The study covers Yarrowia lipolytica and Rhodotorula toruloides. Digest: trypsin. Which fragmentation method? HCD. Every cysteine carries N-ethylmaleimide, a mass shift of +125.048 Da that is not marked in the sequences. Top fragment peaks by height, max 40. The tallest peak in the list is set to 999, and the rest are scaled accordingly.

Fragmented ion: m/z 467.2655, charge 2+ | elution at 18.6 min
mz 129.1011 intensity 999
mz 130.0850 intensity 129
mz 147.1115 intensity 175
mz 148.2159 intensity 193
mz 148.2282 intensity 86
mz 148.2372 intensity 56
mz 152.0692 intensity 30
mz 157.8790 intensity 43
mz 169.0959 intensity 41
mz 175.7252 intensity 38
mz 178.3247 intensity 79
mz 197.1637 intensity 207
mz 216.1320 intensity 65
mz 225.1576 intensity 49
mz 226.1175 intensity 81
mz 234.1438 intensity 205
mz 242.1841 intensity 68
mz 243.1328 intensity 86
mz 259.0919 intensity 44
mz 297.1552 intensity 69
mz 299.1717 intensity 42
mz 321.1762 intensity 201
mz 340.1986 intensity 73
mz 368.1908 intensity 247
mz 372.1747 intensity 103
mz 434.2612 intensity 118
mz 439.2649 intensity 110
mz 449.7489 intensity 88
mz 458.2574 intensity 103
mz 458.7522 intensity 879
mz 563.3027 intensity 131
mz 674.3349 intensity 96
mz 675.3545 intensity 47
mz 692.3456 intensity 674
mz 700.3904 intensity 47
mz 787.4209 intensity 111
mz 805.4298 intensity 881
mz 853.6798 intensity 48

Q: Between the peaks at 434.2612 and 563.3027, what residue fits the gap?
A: The two peaks differ by 129.0415; this matches glutamate (E), residue mass 129.0426.

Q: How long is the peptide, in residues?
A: A total of 8 residues.

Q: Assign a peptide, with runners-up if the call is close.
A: KLEELSSK
Reliability: very high

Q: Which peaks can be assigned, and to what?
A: 129.1011: y1-H2O; 130.0850: y1-NH3; 147.1115: y1; 216.1320: y2-H2O; 225.1576: b2-NH3; 234.1438: y2; 242.1841: b2; 243.1328: int LE; 259.0919: int EE; 321.1762: y3; 372.1747: int LEE; 434.2612: y4; 458.2574: precursor-H2O 2+; 458.7522: precursor-NH3 2+; 563.3027: y5; 674.3349: y6-H2O; 692.3456: y6; 700.3904: b6; 787.4209: b7; 805.4298: y7

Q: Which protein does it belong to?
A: Clathrin heavy chain (FGENESH: predicted gene_5.177, A0A0K3CHW1, Rhodotorula toruloides), residues 1629 to 1636 (not unique: other genes encoding it, 2).

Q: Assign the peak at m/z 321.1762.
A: That's y3 at m/z 321.1762, in other words the last 3 residues (SSK), charge 1+.

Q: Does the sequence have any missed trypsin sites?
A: The peptide has 1, after K1.

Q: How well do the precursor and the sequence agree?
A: Compared with the calculated m/z (467.2662), the error amounts to -1.5 ppm.